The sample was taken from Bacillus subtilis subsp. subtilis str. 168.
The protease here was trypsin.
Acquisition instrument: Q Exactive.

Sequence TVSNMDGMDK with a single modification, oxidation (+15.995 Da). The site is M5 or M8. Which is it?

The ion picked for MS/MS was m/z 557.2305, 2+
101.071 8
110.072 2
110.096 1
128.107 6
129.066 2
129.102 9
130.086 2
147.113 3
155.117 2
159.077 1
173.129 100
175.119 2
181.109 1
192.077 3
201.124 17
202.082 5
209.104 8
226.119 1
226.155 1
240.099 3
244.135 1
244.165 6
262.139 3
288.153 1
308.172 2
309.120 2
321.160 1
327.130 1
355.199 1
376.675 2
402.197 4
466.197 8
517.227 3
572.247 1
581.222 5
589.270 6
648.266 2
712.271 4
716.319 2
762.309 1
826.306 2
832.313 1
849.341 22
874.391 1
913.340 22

Assigned site M8: TVSNMDGM(ox)DK. ion(s): y4 at 466.197, y5 at 581.222 and b6 at 648.266 | fits: M8 | does not fit: M5.

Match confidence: confident, 99%
Labelled peaks: 147.113 (y1 +K); 262.139 (y2 +D); 466.197 (y4 +GM(ox)); 581.222 (y5 +D); 712.271 (y6 +M); 826.306 (y7 +N); 913.340 (y8 +S); 201.124 (b2 +TV); 288.153 (b3 +S); 402.197 (b4 +N); 648.266 (b6 +MD); 129.102 (y1-H2O); 130.086 (y1-NH3); 517.227 (y5-CH4SO); 762.309 (y7-CH4SO); 849.341 (y8-CH4SO); 173.129 (a2); 202.082 (internal-SN)